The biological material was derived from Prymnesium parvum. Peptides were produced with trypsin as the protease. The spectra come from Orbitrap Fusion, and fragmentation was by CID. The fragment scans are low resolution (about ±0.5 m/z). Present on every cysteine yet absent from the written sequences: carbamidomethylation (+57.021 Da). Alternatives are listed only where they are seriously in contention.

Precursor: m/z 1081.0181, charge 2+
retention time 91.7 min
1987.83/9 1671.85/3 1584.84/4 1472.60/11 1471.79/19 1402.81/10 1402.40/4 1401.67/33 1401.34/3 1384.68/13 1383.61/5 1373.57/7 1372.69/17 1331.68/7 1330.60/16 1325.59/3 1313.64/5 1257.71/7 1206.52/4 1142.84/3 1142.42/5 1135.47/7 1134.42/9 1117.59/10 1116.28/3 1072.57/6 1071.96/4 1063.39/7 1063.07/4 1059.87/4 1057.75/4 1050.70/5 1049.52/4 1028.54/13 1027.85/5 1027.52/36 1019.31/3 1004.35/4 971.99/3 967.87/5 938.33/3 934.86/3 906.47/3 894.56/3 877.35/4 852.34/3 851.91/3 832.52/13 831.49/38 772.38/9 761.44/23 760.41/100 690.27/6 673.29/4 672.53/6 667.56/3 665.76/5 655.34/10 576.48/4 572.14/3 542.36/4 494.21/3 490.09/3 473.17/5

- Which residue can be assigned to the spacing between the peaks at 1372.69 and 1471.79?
  The distance between the peaks is 99.10, which fits the residue mass of valine (V), 99.07.

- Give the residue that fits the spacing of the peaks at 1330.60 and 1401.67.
  The distance between the peaks is 71.07, which fits the residue mass of alanine (A), 71.04.

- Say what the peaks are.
  760.41 = y8+ | 831.49 = y9+ | 1027.52 = y11+ | 1257.71 = y13+ | 1372.69 = y14+ | 1471.79 = y15+ | 1584.84 = y16+ | 1671.85 = y17+ | 690.27 = b6+ | 1134.42 = b10+ | 1330.60 = b12+ | 1401.67 = b13+ | 473.17 = b4-NH3+ | 772.38 = b7-NH3+ | 1117.59 = b10-NH3+ | 1313.64 = b12-NH3+ | 1383.61 = b13-H2O+ | 1384.68 = b13-NH3+ | 1071.96 = parent-H2O++ | 832.52 = y9+ 13C | 1135.47 = b10+ 13C | 1331.68 = b12+ 13C | 1373.57 = y14+ 13C | 1472.60 = y15+ 13C

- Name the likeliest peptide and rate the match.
  QVFDSIVDDDPVAPSGSVTGR
Assignment confidence: high

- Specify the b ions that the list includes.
  b6, b10, b12 and b13.